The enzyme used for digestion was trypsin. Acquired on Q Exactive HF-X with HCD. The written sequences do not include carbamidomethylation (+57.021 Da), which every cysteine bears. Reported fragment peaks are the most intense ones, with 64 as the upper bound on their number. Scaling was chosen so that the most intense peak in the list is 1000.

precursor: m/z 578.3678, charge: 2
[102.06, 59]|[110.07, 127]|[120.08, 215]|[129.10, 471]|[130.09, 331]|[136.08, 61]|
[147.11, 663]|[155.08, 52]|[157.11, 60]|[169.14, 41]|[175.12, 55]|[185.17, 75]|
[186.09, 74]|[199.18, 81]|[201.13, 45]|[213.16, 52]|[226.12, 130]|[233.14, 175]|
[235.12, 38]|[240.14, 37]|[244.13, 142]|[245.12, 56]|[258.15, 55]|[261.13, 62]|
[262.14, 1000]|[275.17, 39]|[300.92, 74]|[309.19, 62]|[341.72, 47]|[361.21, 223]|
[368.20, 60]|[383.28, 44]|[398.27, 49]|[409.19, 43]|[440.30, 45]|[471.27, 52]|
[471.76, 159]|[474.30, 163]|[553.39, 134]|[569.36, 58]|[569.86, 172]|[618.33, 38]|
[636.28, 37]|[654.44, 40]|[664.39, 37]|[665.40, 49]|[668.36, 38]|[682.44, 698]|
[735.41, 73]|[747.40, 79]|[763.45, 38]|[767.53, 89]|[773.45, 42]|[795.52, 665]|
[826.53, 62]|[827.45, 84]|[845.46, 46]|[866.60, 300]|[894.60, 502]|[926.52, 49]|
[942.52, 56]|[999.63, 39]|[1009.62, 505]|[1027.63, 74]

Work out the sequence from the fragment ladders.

For the precursor at m/z 578.3678 in charge state 2+, the neutral mass is 1154.721 Da.

y series, C-terminal residue first, counted from water plus a proton (19.018):
y1 147.11: +128.09 = K
y2 262.14: +115.03 = D
y3 361.21: +99.07 = V
y4 474.30: +113.09 = L/I
y? 773.45: +299.15 = maybe L/I + W; order not shown
y? 999.63: +226.18 = a mass that would fit L/I + L/I
The whole peptide (MH+) lies 156.10 above the last y ion, matching R

Series: b; read from: N-terminus; start: a proton (1.007):
b? 383.28: +382.27 = a stretch of undetermined residues
b? 440.30: +57.02 = G
b? 553.39: +113.09 = L/I
b? 682.44: +129.05 = E
b? 795.52: +113.08 = L/I
b? 1009.62: +214.10 = maybe D + V; order not shown
From: last b ion; to: whole peptide (MH+ - H2O); difference: 128.10 = K

So far the sequence reads R<gap 226.18>GLELVDK, with masses in place of the unread parts. L = Leu or Ile.

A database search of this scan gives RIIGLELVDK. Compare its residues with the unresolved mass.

226.18: II, 226.168 by calculation
Total: 1154.702 Da calculated, 1154.721 Da from the precursor.

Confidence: 99%
Explained peaks:
y1	147.11
y2	262.14
y3	361.21
y4	474.30
y7	773.45
y9	999.63
b3	383.28
b4	440.30
b5	553.39
b6	682.44
b6++	341.72
b7	795.52
b7++	398.27
b9	1009.62
y1-H2O	129.10
y1-NH3	130.09
y2-H2O	244.13
y2-NH3	245.12
b6-NH3	665.40
a6	654.44
a7	767.53
p-H2O++	569.36
p-NH3++	569.86
LV-CO internal	185.17
LV internal	213.16
imm. E	102.06